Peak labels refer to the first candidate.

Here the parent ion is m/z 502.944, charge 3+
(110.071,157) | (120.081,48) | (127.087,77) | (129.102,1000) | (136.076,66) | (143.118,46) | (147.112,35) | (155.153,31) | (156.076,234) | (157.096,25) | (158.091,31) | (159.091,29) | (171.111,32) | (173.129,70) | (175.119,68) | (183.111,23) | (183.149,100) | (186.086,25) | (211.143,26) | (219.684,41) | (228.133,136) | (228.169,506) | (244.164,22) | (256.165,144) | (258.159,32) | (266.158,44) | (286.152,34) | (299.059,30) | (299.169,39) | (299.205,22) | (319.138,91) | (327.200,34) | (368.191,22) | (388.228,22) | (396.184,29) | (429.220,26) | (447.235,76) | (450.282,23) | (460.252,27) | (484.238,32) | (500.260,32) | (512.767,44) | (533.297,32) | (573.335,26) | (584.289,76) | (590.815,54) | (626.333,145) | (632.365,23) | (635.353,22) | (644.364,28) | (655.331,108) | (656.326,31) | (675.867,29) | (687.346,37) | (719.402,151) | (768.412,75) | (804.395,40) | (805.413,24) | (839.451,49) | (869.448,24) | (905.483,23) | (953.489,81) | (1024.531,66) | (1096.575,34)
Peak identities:
110.071,imm. H
129.102,a1
136.076,imm. Y
143.118,int VA-28
156.076,y1
157.096,b1
158.091,int AN-28
171.111,int VA
186.086,int AN
228.133,int VAG
228.169,a2
256.165,b2
266.158,int HK
299.169,int NAL
299.205,a3
319.138,y2
327.200,b3
429.220,y3-18
447.235,y3
450.282,int LAHK
500.260,int AHKY
512.767,y9(2+)
584.289,y4
590.815,y11(2+)
626.333,y12(2+)
655.331,y5
675.867,y13(2+)
768.412,y6
839.451,y7
953.489,y8
1024.531,y9
Assignment: [Carbamidomethyl]-VVAGVANALAHKYH (fairly high)
Mods: carbamidomethylation on the N-terminus | Molecular formula: C68H107N21O18 | Theoretical neutral mass: 1505.8103 Da | Matched intensity: 73% | Backbone bonds with an ion: 12 of 13 | Neutral mass: 1505.810 Da

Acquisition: Biological source: Homo sapiens. Conditions of this sample: material: medulla oblongata; clinical group: normal. The enzyme used for digestion was trypsin. Note that the data were acquired on Q Exactive HF with HCD fragmentation.